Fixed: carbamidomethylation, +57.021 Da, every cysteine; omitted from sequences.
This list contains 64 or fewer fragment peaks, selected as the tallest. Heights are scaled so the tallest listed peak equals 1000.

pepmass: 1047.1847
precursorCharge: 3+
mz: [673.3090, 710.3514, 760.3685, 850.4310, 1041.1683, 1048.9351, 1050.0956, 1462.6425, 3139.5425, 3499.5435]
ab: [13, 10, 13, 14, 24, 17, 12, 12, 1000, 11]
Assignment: ALSDHHVYLEGTLLKPNMVTPGHACTQK with a sodium ion in place of a proton (+21.982 Da) (unlocalised)
Est. probability: 40%
Measured neutral mass: 3138.532 Da
Explained peaks:
m/z 673.3090: b12++
m/z 760.3685: b7
m/z 850.4310: b15++
m/z 1041.1683: prec-H2O+++
m/z 3139.5425: prec

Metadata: organism=Mus musculus. Proteins were cut into peptides with trypsin. Mass spectrometer: timsTOF Pro. Charge deconvolution was applied to those fragments whose charge was readable.